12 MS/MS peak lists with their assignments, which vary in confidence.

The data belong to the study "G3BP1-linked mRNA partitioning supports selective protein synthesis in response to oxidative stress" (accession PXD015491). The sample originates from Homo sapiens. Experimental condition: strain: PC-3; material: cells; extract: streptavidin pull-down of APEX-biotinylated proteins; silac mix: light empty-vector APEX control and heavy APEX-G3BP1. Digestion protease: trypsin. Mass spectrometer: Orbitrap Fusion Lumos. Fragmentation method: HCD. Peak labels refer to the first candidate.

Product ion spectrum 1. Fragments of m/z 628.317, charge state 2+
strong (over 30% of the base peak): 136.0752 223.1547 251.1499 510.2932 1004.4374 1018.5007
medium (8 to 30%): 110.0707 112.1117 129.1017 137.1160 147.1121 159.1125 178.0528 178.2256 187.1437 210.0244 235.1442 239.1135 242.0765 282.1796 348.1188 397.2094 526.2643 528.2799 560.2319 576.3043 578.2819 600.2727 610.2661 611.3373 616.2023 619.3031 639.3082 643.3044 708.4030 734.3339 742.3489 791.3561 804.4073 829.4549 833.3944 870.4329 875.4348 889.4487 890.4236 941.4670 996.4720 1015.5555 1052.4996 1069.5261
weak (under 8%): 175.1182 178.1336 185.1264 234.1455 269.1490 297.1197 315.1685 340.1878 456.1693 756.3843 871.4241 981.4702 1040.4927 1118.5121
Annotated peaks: 185.1264: y1, 528.2799: y4, 643.3044: y5, 756.3843: y6, 870.4329: y7, 941.4670: y8, 1069.5261: y9, 315.1685: b3, 1052.4996: y9-NH3, 526.2643: y9-H2O++, 159.1125: a2, 619.3031: parent-H2O++
Best hit: SVQANLDQSQR(+10)
Conf.: 90%
Backbone bonds with an ion: 7 of 10 | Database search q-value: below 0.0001 | Protein's organism: Homo sapiens

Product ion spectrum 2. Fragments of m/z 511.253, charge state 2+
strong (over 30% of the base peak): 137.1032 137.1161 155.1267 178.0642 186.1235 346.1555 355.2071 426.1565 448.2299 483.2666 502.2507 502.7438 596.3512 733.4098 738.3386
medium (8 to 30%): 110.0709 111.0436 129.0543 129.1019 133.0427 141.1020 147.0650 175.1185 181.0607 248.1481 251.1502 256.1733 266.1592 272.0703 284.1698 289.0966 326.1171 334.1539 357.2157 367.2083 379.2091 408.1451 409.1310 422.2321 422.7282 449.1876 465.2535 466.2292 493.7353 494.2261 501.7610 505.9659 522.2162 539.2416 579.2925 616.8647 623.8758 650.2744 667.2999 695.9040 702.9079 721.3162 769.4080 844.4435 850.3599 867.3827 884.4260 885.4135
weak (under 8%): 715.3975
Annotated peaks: 155.1267: y1, 284.1698: y2, 355.2071: y3, 483.2666: y4, 596.3512: y5, 733.4098: y6, 367.2083: y6++, 289.0966: b2, 426.1565: b3, 539.2416: b4, 667.2999: b5, 334.1539: b5++, 738.3386: b6, 867.3827: b7, 137.1161: y1-H2O, 266.1592: y2-H2O, 465.2535: y4-H2O, 715.3975: y6-H2O, 844.4435: y7-NH3, 422.2321: y7-H2O++, 422.7282: y7-NH3++, 272.0703: b2-NH3, 408.1451: b3-H2O, 409.1310: b3-NH3, 522.2162: b4-NH3, 650.2744: b5-NH3, 721.3162: b6-NH3, 850.3599: b7-NH3, 133.0427: a1, 502.2507: parent-H2O++, 502.7438: parent-NH3++, 251.1502: HL internal, 379.2091: QHL internal, 110.0709: Imm-H
Best hit: C(cam)QHLQAEK(+8)
Conf.: 99%
Backbone bonds with an ion: 6 of 7 | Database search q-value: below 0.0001 | Protein's organism: Homo sapiens

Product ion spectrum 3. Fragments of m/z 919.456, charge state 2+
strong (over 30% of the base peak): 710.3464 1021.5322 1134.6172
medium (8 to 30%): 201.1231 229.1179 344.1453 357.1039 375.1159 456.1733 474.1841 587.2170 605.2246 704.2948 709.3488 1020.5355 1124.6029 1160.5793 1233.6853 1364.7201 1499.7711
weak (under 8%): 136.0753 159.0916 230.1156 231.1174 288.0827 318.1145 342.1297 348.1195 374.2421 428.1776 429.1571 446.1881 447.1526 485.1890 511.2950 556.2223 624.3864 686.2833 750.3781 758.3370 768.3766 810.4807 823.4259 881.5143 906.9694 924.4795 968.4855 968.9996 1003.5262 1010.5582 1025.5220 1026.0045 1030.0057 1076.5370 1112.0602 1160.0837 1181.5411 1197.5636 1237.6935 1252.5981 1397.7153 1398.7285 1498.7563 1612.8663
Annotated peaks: 710.3464: y6, 823.4259: y7, 924.4795: y8, 1021.5322: y9, 1134.6172: y10, 1233.6853: y11, 1364.7201: y12, 288.0827: b3, 375.1159: b4, 474.1841: b5, 605.2246: b6, 704.2948: b7, 1003.5262: y9-H2O, 357.1039: b4-H2O, 456.1733: b5-H2O, 587.2170: b6-H2O, 686.2833: b7-H2O, 446.1881: a5, 231.1174: VM internal, 485.1890: PEEE internal, 556.2223: PEEEA internal
Best hit: DGDSVMVLPTIPEEEAK(+8)
Conf.: 99%
Backbone bonds with an ion: 9 of 16 | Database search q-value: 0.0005 | Protein's organism: Homo sapiens

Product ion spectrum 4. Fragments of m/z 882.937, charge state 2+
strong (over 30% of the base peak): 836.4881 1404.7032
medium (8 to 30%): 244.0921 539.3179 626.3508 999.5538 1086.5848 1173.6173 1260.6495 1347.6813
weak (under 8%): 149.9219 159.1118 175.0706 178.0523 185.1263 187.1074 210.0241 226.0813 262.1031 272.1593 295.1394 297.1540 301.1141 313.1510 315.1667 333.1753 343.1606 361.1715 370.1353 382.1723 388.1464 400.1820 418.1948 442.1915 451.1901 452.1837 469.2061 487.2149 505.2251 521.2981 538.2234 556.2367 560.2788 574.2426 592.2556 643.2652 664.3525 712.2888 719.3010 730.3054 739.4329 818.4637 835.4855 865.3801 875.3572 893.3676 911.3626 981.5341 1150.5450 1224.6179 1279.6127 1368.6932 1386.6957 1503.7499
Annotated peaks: 185.1263: y1, 272.1593: y2, 539.3179: y5, 626.3508: y6, 739.4329: y7, 836.4881: y8, 999.5538: y9, 1086.5848: y10, 1173.6173: y11, 1260.6495: y12, 1347.6813: y13, 1404.7032: y14, 1503.7499: y15, 175.0706: b2, 262.1031: b3, 361.1715: b4, 418.1948: b5, 505.2251: b6, 592.2556: b7, 981.5341: y9-H2O, 1386.6957: y14-H2O, 244.0921: b3-H2O, 343.1606: b4-H2O, 400.1820: b5-H2O, 487.2149: b6-H2O, 574.2426: b7-H2O, 911.3626: b10-H2O, 333.1753: a4, 159.1118: SV-CO internal, 187.1074: SV internal
Best hit: SSSVGSSSSYPISPAVSR(+10)
Conf.: 99%
Backbone bonds with an ion: 14 of 17 | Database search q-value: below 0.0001 | Protein's organism: Homo sapiens

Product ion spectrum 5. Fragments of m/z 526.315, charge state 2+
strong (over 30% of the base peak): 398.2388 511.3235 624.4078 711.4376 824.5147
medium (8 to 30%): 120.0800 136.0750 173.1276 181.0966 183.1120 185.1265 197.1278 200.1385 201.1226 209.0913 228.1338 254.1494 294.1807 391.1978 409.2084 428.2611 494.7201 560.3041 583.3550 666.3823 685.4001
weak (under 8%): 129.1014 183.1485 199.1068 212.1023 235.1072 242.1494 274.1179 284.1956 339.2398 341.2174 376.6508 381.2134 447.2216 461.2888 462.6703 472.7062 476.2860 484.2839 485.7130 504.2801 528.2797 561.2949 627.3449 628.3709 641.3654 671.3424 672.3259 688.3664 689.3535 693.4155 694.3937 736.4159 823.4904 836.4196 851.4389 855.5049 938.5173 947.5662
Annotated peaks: 484.2839: y4, 583.3550: y5, 228.1338: b2, 341.2174: b3, 693.4155: y6-H2O, 694.3937: y6-NH3, 200.1385: a2
Best hit: NLLQVDLTK(+8)
Conf.: 40%

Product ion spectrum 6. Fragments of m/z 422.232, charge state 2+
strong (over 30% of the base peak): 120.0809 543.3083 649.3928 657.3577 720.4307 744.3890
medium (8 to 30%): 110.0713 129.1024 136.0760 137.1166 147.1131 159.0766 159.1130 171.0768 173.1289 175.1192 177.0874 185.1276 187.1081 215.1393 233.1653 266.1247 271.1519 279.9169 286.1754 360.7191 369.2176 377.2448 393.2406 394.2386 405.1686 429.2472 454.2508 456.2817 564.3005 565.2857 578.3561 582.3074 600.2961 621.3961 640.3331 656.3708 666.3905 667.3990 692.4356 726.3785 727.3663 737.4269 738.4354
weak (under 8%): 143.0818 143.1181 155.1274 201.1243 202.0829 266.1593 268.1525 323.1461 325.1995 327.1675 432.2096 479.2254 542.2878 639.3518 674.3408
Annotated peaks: 185.1276: y1, 286.1754: y2, 456.2817: y4, 543.3083: y5, 657.3577: y6, 744.3890: y7, 187.1081: b2, 639.3518: y6-H2O, 640.3331: y6-NH3, 726.3785: y7-H2O, 727.3663: y7-NH3, 159.1130: a2
Best hit: VSNSGITR(+10)
Conf.: 99%
Backbone bonds with an ion: 6 of 7 | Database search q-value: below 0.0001 | Protein's organism: Homo sapiens

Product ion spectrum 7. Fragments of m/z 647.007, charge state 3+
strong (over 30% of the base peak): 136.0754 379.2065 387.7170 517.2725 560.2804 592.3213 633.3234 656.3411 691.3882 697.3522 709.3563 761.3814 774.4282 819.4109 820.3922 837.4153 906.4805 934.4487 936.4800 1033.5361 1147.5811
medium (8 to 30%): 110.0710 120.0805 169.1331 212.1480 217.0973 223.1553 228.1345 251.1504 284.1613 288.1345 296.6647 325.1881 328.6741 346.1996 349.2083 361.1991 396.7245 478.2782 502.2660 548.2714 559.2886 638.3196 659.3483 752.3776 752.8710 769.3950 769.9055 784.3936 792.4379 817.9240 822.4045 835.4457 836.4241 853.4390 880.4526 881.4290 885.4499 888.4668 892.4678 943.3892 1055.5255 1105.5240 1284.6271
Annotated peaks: 212.1480: y2, 349.2083: y3, 709.3563: y6, 837.4153: y7, 936.4800: y8, 1033.5361: y9, 517.2725: y9++, 1147.5811: y10, 251.1504: b2, 379.2065: b3, 478.2782: b4, 592.3213: b5, 296.6647: b5++, 691.3882: b6, 346.1996: b6++, 792.4379: b7, 396.7245: b7++, 906.4805: b8, 502.2660: b9++, 819.4109: y7-H2O, 820.3922: y7-NH3, 836.4241: y15-NH3++, 892.4678: y16-H2O++, 361.1991: b3-H2O, 774.4282: b7-H2O, 387.7170: b7-H2O++, 888.4668: b8-H2O, 223.1553: a2, 228.1345: QV internal, 325.1881: PVQ internal, 110.0710: Imm-H
Best hit: HLQVNVTNPVQC(cam)SLHGK(+8)
Conf.: 99%
Backbone bonds with an ion: 12 of 16 | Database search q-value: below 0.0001 | Protein's organism: Homo sapiens

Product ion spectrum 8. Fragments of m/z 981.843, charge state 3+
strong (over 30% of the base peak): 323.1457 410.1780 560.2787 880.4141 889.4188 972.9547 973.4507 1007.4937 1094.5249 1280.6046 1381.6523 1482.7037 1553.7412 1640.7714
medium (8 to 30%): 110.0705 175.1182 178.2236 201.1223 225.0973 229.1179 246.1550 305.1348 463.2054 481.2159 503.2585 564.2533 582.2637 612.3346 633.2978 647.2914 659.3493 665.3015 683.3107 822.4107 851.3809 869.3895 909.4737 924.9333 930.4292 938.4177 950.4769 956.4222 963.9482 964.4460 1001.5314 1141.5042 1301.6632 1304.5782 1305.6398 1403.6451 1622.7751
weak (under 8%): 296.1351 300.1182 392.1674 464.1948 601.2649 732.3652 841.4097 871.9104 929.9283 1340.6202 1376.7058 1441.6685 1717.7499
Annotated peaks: 612.3346: y6, 1376.7058: y14, 909.4737: y18++, 1001.5314: y20++, 1301.6632: y26++, 229.1179: b2, 201.1223: a2, 110.0705: Imm-H
Best hit: DLLPSDMAVALLEAQAGTGHIIDPATSAR(+10)
Conf.: 55%

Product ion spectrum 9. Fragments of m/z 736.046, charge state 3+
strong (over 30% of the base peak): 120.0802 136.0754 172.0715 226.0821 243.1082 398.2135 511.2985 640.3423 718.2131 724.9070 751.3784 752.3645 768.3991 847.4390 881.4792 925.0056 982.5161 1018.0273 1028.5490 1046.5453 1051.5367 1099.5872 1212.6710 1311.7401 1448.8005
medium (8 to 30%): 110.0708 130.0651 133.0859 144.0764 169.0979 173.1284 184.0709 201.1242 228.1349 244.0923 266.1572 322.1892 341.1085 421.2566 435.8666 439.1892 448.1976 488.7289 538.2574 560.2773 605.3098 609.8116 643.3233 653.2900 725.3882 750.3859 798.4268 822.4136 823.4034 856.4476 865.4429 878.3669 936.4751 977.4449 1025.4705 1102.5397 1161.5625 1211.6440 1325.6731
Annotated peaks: 398.2135: y3, 511.2985: y4, 640.3423: y5, 768.3991: y6, 881.4792: y7, 1028.5490: y8, 1099.5872: y9, 1212.6710: y10, 1311.7401: y11, 1448.8005: y12, 724.9070: y12++, 925.0056: y16++, 982.5161: y17++, 1018.0273: y18++, 1046.5453: y19++, 172.0715: b2, 243.1082: b3, 448.1976: b9++, 266.1572: y2-H2O, 750.3859: y6-H2O, 751.3784: y6-NH3, 226.0821: b3-NH3, 341.1085: b4-NH3, 878.3669: b9-NH3, 439.1892: b9-H2O++, 977.4449: b10-NH3, 488.7289: b10-H2O++, 1161.5625: b12-NH3, 144.0764: a2, 228.1349: LN internal, 244.0923: NE internal, 322.1892: ALH internal, 421.2566: ALHV internal, 110.0708: Imm-H, 120.0802: Imm-F
Best hit: NGADSEALHVLAFLQELNEK(+8)
Conf.: 99%
Backbone bonds with an ion: 14 of 19 | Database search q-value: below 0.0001 | Protein's organism: Homo sapiens

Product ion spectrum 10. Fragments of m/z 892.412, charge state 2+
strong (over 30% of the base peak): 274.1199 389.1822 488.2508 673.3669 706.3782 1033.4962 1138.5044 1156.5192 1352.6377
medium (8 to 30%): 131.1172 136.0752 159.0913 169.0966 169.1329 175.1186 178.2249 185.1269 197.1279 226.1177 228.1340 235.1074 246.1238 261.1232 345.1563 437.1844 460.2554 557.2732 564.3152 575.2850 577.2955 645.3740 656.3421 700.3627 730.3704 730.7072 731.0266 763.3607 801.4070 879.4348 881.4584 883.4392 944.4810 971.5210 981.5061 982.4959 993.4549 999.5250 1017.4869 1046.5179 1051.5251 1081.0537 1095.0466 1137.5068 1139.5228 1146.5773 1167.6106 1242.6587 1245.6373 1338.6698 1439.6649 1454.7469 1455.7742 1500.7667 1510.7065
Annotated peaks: 185.1269: y1, 577.2955: y5, 763.3607: y7, 993.4549: y9, 1156.5192: y10, 1352.6377: y12, 1439.6649: y13, 1510.7065: y14, 274.1199: b2, 345.1563: b3, 1138.5044: y10-H2O, 246.1238: a2, 136.0752: Imm-Y, 159.0913: Imm-W
Best hit: SWASPVYTEADGTFSR(+10)
Conf.: 99%
Backbone bonds with an ion: 8 of 15 | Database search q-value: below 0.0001 | Protein's organism: Homo sapiens

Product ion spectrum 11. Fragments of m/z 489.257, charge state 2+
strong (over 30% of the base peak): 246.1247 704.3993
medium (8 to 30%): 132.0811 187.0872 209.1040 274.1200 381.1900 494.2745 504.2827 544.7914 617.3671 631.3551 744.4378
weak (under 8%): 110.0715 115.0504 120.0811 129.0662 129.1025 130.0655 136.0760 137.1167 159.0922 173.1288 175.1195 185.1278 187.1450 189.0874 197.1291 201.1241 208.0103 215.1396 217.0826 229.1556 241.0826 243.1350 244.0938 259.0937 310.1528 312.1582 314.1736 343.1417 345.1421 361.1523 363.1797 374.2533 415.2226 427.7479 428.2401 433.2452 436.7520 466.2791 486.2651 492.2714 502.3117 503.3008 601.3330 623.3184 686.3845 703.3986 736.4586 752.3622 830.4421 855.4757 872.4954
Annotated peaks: 185.1278: y1, 433.2452: y3, 504.2827: y4, 617.3671: y5, 704.3993: y6, 274.1200: b2, 361.1523: b3, 686.3845: y6-H2O, 343.1417: b3-H2O, 246.1247: a2, 173.1288: SL-CO internal, 201.1241: SL internal, 120.0811: Imm-F, 159.0922: Imm-W
Best hit: SWSLATFR(+10)
Conf.: 99%
Backbone bonds with an ion: 5 of 7 | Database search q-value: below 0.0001 | Protein's organism: Homo sapiens

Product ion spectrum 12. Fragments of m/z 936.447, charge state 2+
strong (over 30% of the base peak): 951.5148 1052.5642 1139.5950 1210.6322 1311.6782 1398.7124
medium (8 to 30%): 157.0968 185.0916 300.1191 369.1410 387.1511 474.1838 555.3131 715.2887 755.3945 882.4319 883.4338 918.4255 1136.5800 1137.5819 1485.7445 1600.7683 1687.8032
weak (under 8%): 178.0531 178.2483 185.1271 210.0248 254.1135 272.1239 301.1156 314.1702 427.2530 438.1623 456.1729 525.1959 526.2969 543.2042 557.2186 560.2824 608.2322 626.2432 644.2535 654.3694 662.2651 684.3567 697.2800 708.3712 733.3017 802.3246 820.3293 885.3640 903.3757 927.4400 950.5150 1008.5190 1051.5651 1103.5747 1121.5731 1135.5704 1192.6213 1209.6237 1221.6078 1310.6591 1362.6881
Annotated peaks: 185.1271: y1, 314.1702: y2, 427.2530: y3, 555.3131: y4, 684.3567: y5, 755.3945: y6, 951.5148: y8, 1052.5642: y9, 1139.5950: y10, 1210.6322: y11, 1311.6782: y12, 1398.7124: y13, 1485.7445: y14, 1600.7683: y15, 1687.8032: y16, 185.0916: b2, 272.1239: b3, 387.1511: b4, 474.1838: b5, 662.2651: b7, 733.3017: b8, 820.3293: b9, 1192.6213: y11-H2O, 254.1135: b3-H2O, 369.1410: b4-H2O, 456.1729: b5-H2O, 543.2042: b6-H2O, 644.2535: b7-H2O, 715.2887: b8-H2O, 802.3246: b9-H2O, 903.3757: b10-H2O, 157.0968: a2, 927.4400: parent-H2O++, 300.1191: PSD internal
Best hit: SPSDSSTASTPVAEQIER(+10)
Conf.: 99%
Backbone bonds with an ion: 15 of 17 | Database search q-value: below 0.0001 | Protein's organism: Homo sapiens